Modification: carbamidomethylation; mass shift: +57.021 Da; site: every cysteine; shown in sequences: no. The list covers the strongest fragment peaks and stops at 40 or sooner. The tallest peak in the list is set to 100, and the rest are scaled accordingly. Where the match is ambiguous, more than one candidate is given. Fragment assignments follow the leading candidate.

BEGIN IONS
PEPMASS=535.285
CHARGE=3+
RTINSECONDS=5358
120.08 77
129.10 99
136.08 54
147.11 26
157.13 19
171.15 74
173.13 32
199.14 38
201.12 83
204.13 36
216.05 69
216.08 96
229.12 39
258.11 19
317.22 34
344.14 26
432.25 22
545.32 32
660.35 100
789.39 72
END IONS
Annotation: [(147.11, "y1 +K"), (204.13, "y2 +G"), (317.22, "y3 +L"), (432.25, "y4 +D"), (545.32, "y5 +L"), (660.35, "y6 +D"), (789.39, "y7 +E"), (199.14, "b2 +VV"), (129.10, "y1-H2O"), (171.15, "a2"), (173.13, "VT-CO internal"), (201.12, "VT internal"), (229.12, "LD internal"), (344.14, "DLD internal")]
Shortlist: {"VVTSSLDLEDLDLGK": "99%"}
Modified residues: none; Elemental formula: C69H118N16O27; Calculated monoisotopic mass: 1602.8352 Da; Bond coverage: 8 of 14; From protein: N5-carboxyaminoimidazole ribonucleotide synthase (purK, Q8DWJ4); Location: 122-136; Species: Streptococcus mutans; Order not fixed by the main ion series: T3-L8

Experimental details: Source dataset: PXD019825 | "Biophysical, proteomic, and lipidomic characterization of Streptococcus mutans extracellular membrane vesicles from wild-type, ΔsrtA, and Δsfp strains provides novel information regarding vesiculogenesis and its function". Sample source (organism): Streptococcus mutans serotype C. Recorded for this sample: material: cytoplasmic membrane; medium: Terleckyj defined medium; genotype: sfp deletion. The protease here was trypsin. The data come from Q Exactive HF.